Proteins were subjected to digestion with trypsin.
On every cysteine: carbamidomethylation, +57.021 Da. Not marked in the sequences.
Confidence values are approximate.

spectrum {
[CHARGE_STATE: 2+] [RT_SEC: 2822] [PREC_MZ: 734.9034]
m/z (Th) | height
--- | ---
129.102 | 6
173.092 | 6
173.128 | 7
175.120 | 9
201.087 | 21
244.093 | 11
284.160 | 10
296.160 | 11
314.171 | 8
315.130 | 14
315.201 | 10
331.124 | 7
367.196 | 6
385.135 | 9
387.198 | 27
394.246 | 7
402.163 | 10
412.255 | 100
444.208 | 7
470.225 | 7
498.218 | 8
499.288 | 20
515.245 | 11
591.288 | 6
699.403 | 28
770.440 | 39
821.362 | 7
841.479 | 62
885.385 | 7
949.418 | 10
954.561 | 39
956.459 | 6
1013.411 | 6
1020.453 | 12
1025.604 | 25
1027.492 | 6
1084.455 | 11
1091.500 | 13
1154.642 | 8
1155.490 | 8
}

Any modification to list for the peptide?
Negative.

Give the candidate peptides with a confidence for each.
LSNEALAASLSPPAK 99%

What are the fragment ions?
315.201 -> y3 | 412.255 -> y4 | 499.288 -> y5 | 699.403 -> y7 | 770.440 -> y8 | 841.479 -> y9 | 954.561 -> y10 | 1025.604 -> y11 | 1154.642 -> y12 | 444.208 -> b4 | 515.245 -> b5 | 129.102 -> y1-H2O | 394.246 -> y4-H2O | 498.218 -> b5-NH3 | 173.128 -> a2 | 173.092 -> int(EA-CO) | 201.087 -> int(EA) | 244.093 -> int(NE) | 296.160 -> int(EAL-H2O) | 314.171 -> int(EAL) | 315.130 -> int(NEA) | 331.124 -> int(SNE) | 402.163 -> int(SNEA)